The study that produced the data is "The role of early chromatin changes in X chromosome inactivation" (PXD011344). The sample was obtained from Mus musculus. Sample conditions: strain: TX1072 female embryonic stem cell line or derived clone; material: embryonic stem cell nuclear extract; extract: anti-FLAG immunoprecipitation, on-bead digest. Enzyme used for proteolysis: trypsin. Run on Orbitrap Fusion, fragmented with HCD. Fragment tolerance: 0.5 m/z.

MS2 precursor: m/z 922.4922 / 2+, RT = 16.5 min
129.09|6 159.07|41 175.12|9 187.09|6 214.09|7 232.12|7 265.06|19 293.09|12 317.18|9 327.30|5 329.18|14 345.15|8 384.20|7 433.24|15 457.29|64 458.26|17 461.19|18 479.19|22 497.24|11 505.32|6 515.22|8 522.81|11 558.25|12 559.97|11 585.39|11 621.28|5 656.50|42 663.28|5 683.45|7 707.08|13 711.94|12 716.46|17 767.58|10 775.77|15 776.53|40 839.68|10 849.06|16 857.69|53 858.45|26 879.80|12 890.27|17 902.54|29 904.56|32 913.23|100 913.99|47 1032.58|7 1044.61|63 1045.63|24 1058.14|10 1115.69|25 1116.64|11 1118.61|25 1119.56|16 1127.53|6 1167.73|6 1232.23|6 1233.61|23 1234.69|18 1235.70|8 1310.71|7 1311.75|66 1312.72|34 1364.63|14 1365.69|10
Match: SSGLSTPVAPSAGHLAHVR, 0.90
PTMs: none
Monoisotopic mass: 1842.9700 Da
Precursor error: -0.1 ppm
Cleavages seen: 6 of 18
Source protein: KN motif and ankyrin repeat domain-containing protein 2 (Kank2, Q8BX02)
Position in protein: 173-191
Organism: Mus musculus
Fragment ions: {"b2 or y1": 175.12, "b3-H2O": 214.09, "b3": 232.12, "a4": 317.18, "b4-H2O": 327.30, "b4": 345.15, "a6": 505.32, "b6-H2O": 515.22, "y10²⁺": 522.81, "y11²⁺": 558.25, "y13²⁺": 656.50, "y14²⁺": 707.08, "precursor-H2O²⁺": 913.23, "y10": 1044.61, "y10+i": 1045.63, "y11": 1115.69, "y11+i": 1116.64, "y13": 1311.75, "y13+i": 1312.72}